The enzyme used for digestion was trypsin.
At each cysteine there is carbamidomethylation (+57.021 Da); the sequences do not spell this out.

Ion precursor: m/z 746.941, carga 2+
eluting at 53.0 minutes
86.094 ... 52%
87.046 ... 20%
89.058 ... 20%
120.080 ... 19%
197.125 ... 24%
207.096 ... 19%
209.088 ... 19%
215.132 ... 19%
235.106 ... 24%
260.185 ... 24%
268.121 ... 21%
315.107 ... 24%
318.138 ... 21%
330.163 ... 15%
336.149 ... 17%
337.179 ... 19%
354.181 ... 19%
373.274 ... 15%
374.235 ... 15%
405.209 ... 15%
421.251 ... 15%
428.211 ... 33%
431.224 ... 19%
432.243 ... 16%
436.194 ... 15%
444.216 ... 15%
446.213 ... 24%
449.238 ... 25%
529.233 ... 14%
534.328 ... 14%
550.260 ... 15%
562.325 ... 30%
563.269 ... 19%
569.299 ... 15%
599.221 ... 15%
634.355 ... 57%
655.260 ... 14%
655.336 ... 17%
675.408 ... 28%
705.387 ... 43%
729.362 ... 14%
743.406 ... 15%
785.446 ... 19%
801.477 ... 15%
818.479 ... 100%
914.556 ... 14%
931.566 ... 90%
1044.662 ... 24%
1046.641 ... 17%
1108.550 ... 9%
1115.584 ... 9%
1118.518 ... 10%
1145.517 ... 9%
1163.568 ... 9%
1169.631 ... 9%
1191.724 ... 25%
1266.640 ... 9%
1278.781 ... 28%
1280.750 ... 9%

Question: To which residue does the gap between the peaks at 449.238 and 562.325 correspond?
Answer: Measured gap 113.087 versus residue mass 113.084: a match to leucine or isoleucine (L/I).

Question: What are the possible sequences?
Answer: LTSFIILACTILK
Confidence in the match: 99%

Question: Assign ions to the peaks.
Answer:
86.094  imm. L/I
120.080  imm. F
197.125  b2-H2O
235.106  internal SF
373.274  y3
431.224  b4-H2O
449.238  b4
534.328  a5
562.325  b5
634.355  y5
675.408  b6
705.387  y6
818.479  y7
914.556  y8-NH3
931.566  y8
1044.662  y9
1191.724  y10

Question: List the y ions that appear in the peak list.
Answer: y3, y5, y6, y7, y8, y9 and y10.

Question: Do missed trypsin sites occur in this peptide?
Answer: No site was missed.

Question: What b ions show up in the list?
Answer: b4, b5 and b6.

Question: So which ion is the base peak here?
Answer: m/z 818.479 corresponds to y7, i.e. the last 7 residues (LACTILK), charge 1+.